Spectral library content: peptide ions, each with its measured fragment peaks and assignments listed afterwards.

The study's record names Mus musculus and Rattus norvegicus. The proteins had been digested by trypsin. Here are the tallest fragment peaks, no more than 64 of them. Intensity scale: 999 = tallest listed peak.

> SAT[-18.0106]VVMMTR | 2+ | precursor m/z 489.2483
110.072 18
120.081 26
127.123 44
129.102 139
130.086 16
131.082 65 a2
136.076 30
147.113 25
155.118 299 int(T[-18.0106]V-CO)
158.093 31 y1-NH3
159.076 32 b2
159.091 24
171.149 21
173.129 51
175.119 139 y1
183.113 250 int(T[-18.0106]V)
187.144 31
197.127 19
197.165 19
198.088 29
199.072 15
201.123 20
203.121 33 int(VM-CO)
211.108 22
211.144 17
212.791 18
225.161 17
226.155 98
231.116 34 int(VM)
242.114 40 b3
242.153 16
254.150 36 int(AT[-18.0106]V)
259.140 73 y2-NH3
270.146 26
275.208 96
276.168 36 y2
282.181 67 int(T[-18.0106]VV)
283.177 27
310.179 14
313.187 442 a4
341.183 106 b4
390.182 48 y3-NH3
401.573 15
402.198 23
407.207 176 y3
410.218 22 y7^2
412.255 29 a5
418.995 30
440.250 20 b5
445.731 53 y8^2
520.233 25 y4-H2O
521.225 21 y4-NH3
538.247 635 y4
619.309 39 y5-H2O
620.288 17 y5-NH3
637.315 999 y5
647.302 19
736.385 222 y6
746.365 35
762.367 30
819.417 35 y7
847.422 75
847.573 16
890.481 17
Probability: 0.90

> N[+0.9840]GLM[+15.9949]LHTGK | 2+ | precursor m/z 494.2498
110.072 331 immonium H
120.081 97
127.050 98
129.102 625 y1-H2O
130.087 203 y1-NH3
133.061 168
136.076 210
143.118 427
145.061 239 a2
147.113 393 y1
173.056 232 b2
175.120 301
180.102 138
186.124 150 y2-H2O
187.144 130
204.134 498 y2
210.026 194
215.139 282
225.160 136
239.114 221 int(HT)
240.135 340
241.118 111
243.135 151
251.150 175 int(LH)
258.144 312 a3
261.127 124 int(LM[+15.9949])
268.129 98 b3-H2O
286.140 316 b3
305.182 999 y3
319.685 119 y6-CH4SO^2
334.189 120 int(LHT-H2O)
351.683 222 y6^2
352.198 93 int(LHT)
369.178 177 b4-CH4SO
376.228 196 y7-CH4SO^2
387.197 172
398.189 117 int(M[+15.9949]LH)
402.249 234
404.738 221 y8-CH4SO^2
408.225 313 y7^2
415.164 154 b4-H2O
424.230 352 y4-H2O
433.175 189 b4
436.737 381 y8^2
442.242 586 y4
444.239 160
453.249 341
462.250 290 parent-CH4SO^2
482.262 104 b5-CH4SO
485.245 194 parent-H2O^2
530.306 139
537.313 255 y5-H2O
555.325 773 y5
561.263 107
619.314 131
620.350 134
638.361 924 y6-CH4SO
683.318 100 b6
684.347 194 y6-H2O
702.359 850 y6
745.385 350
808.473 97 y8-CH4SO
872.460 261 y8
874.413 171
Probability: 0.99